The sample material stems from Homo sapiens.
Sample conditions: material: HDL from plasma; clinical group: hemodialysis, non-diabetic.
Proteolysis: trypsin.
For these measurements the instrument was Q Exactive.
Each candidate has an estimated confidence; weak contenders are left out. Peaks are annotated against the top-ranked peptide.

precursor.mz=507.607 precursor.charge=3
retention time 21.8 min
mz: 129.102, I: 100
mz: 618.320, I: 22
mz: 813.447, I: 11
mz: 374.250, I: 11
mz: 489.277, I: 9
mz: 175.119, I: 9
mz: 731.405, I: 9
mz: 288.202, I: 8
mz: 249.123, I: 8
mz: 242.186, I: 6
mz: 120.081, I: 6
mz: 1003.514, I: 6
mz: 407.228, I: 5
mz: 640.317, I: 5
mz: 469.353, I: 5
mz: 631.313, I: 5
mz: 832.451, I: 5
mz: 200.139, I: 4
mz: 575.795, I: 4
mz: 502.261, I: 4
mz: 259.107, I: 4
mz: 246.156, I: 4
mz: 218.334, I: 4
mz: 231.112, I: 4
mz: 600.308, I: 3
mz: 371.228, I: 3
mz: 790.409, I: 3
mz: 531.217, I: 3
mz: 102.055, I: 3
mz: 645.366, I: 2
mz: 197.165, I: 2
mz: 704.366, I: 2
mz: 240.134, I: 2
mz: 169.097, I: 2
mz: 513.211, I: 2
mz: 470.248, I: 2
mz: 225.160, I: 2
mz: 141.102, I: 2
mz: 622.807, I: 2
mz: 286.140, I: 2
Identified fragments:
175.119 y1
246.156 y2
374.250 y3
489.277 y4
618.320 y5
731.405 y6
832.451 y7
1003.514 y9
502.261 y9^2
575.795 y10^2
640.317 y11^2
704.366 y12^2
242.186 b2
371.228 b3
790.409 b7
600.308 y5-18
631.313 y11-18^2
225.160 b2-17
102.055 immonium E
120.081 immonium F
Assignment: LKEFGNTLEDKAR, high, 99%
PTMs: none | Chemical formula: C66H109N19O22 | Matched intensity: 41% | Organism: Homo sapiens